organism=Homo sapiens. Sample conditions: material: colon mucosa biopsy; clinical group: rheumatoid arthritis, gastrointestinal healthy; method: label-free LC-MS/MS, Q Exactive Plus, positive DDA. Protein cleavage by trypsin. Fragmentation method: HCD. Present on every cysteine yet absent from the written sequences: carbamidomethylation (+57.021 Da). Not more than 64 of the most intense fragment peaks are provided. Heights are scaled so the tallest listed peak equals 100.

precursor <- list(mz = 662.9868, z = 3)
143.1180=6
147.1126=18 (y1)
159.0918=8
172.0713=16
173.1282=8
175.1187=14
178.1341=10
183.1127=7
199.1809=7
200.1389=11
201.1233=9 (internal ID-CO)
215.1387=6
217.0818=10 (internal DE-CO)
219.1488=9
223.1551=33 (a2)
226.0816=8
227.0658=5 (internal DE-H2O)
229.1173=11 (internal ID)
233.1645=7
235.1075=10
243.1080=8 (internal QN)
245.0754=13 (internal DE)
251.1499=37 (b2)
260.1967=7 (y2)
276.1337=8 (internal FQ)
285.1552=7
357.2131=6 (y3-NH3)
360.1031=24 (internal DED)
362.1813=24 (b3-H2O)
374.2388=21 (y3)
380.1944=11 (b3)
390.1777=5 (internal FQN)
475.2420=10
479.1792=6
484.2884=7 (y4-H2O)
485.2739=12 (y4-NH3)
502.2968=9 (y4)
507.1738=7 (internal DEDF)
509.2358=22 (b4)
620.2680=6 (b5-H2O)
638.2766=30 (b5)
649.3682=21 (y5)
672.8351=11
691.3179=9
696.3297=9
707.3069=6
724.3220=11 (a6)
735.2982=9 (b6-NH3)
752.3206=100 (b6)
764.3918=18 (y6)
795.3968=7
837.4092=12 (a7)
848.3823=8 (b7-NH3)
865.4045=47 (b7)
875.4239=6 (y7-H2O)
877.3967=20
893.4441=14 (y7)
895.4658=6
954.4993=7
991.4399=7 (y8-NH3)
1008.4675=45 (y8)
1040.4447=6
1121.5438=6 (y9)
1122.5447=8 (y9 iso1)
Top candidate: HIEEENLIDEDFQNLK as its M+1 isotope
Reliability: highly likely, 90%
Also possible: none in contention
Mods: none
Elemental formula: C86H132N22O32
Monoisotopic mass: 1984.9378 Da
Share of listed intensity explained: 74%
From protein: Mucin-13 (MUC13, Q9H3R2)
Taxon: Homo sapiens
Neutral mass: 1985.939 Da (M+1 peak)
Order not shown by the fragments: H1-I2